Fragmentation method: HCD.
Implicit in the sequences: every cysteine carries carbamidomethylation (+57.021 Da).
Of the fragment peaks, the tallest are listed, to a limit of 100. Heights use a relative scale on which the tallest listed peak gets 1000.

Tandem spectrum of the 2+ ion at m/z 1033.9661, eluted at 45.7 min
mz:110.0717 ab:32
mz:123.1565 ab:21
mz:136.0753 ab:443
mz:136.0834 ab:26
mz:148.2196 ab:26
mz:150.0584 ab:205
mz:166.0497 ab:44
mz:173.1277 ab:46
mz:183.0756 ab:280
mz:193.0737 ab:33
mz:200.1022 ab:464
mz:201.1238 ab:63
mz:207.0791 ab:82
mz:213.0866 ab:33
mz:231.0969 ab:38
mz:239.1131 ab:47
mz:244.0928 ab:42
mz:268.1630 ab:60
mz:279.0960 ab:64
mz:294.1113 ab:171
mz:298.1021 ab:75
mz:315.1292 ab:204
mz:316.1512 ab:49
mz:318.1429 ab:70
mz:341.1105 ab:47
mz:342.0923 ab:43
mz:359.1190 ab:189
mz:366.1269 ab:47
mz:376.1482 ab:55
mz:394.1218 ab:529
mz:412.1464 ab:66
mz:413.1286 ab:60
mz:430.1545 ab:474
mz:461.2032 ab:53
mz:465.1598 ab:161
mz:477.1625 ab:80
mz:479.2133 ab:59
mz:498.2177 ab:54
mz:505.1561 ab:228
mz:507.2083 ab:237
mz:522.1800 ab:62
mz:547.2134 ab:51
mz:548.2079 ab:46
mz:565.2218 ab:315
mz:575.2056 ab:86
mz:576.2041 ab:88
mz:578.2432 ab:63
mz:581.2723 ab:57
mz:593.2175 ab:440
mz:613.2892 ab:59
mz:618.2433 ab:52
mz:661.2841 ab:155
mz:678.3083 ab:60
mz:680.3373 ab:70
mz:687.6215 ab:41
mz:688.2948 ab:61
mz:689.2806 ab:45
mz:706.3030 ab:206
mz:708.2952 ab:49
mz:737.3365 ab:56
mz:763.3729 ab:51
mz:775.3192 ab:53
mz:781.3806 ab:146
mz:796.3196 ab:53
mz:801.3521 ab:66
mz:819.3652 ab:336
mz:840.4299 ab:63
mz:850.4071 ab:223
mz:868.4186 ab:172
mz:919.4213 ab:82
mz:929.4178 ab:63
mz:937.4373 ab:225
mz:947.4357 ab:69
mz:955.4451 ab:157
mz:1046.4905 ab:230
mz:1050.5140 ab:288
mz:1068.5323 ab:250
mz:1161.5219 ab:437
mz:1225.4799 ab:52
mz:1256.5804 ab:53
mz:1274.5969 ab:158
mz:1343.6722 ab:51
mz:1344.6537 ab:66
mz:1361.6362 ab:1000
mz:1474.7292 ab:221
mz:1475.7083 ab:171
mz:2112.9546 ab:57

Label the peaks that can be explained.
imm H at 110.07; imm Y at 136.08; y1 at 150.06; internal-IS-CO at 173.13; b2-NH3 at 183.08; b2 at 200.10; internal-IS at 201.12; y2 at 207.08; internal-HT at 239.11; internal-QD at 244.09; internal-DY at 279.10; y3 at 294.11; b3-NH3 at 298.10; b3 at 315.13; internal-SLD at 316.15; internal-QDD at 359.12; internal-DDY at 394.12; b4-H2O at 412.15; b4-NH3 at 413.13; b4 at 430.15; internal-DYIS at 479.21; internal-DDYI at 507.21; internal-QDDY at 522.18; a5 at 565.22; b5-H2O at 575.21; b5 at 593.22; a6 at 678.31; b6-H2O at 688.29; b6-NH3 at 689.28; b6 at 706.30; b7-H2O at 775.32; y8-H2O at 801.35; y8 at 819.37; y9-H2O at 929.42; y9 at 947.44; y10 at 1046.49; y11 at 1161.52; y12-H2O at 1256.58; y12 at 1274.60; y13 at 1361.64; y14 at 1474.73

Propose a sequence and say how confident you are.
AQDDYISLDVQHTSSISGM (confidence 99%)

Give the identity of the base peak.
Ion y13 is the peak at m/z 1361.6362: the last 13 residues (SLDVQHTSSISGM), charge 1+.